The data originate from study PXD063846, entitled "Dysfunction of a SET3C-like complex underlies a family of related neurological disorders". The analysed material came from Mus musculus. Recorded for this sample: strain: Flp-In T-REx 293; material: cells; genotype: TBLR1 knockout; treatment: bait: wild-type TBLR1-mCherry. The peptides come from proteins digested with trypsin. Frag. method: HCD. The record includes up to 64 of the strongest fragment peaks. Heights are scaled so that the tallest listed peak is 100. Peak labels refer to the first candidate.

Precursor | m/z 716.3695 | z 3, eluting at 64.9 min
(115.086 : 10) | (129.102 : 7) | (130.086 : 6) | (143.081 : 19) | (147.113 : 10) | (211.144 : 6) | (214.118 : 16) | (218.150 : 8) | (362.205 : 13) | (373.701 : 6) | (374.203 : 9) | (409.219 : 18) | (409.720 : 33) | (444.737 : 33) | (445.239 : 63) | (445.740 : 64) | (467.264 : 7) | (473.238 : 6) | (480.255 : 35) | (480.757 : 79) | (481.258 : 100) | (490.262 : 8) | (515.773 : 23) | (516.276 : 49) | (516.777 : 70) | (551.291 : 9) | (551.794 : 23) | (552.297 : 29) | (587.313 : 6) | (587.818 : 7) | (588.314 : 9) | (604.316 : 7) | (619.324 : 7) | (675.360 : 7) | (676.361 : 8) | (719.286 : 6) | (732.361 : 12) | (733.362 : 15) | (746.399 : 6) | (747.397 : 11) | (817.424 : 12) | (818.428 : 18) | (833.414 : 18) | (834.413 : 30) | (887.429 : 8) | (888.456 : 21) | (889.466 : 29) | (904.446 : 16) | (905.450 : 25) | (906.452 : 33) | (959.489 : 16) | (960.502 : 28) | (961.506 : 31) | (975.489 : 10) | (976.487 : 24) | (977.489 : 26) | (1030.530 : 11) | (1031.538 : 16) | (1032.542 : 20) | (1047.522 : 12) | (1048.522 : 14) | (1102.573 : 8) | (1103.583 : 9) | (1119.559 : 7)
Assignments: 129.102 is y1-H2O+, 130.086 is y1-NH3+, 147.113 is y1+, 211.144 is b2+, 214.118 is internal AAA, 218.150 is y2+, 362.205 is y4+, 373.701 is b7++, 409.219 is b8++, 444.737 is b9++, 467.264 is b4+, 473.238 is y5-NH3+, 480.255 is b10++, 490.262 is y5+, 515.773 is b11++, 551.291 is b12++, 604.316 is b5+, 675.360 is b6+, 732.361 is y7+, 746.399 is b7+, 817.424 is b8+, 833.414 is y8+, 887.429 is y9-NH3+, 888.456 is b9+, 904.446 is y9+, 959.489 is b10+, 975.489 is y10+, 1030.530 is b11+
First choice: [+26.0157]-LAQQHAAAAAAAAAATNQQGSAK, 0.75